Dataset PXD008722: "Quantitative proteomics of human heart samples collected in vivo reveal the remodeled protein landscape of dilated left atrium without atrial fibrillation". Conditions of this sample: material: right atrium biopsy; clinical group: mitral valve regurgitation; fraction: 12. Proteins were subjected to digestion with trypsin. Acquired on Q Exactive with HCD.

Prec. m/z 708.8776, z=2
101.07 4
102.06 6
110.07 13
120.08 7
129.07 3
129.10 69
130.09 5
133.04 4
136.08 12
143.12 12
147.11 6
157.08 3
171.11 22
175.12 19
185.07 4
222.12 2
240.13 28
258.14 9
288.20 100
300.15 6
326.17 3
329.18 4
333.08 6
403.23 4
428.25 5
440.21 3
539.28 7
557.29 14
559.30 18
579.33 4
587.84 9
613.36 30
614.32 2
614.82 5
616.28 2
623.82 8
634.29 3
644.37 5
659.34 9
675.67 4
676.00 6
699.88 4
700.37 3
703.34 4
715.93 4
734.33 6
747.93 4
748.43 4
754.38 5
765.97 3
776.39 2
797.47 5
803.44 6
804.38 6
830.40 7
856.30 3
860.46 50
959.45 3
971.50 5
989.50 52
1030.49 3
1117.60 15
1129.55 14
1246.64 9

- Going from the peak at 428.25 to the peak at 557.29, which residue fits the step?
  The peaks are 129.04 apart, matching glutamate (E) with residue mass 129.04.

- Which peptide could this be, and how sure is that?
  VAEKEGW[+3.9949]PLDIR [fairly high, 90%]

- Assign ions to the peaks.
  - 175.12: y1 +R
- 288.20: y2 +I
- 403.23: y3 +D
- 613.36: y5 +PL
- 803.44: y6 +W[+3.9949]
- 860.46: y7 +G
- 989.50: y8 +E
- 1117.60: y9 +K
- 559.30: y9++
- 1246.64: y10 +E
- 623.82: y10++
- 659.34: y11++ +A
- 171.11: b2 +VA
- 300.15: b3 +E
- 428.25: b4 +K
- 557.29: b5 +E
- 804.38: b7 +GW[+3.9949]
- 1129.55: b10 +PLD
- 971.50: y8-H2O
- 614.82: y10-H2O++
- 539.28: b5-H2O
- 143.12: a2
- 776.39: a7
- 699.88: prec-H2O++
- 700.37: prec-NH3++
- 240.13: int. EK-H2O
- 258.14: int. EK
- 326.17: int. PLD
- 329.18: int. AEK
- 102.06: E immonium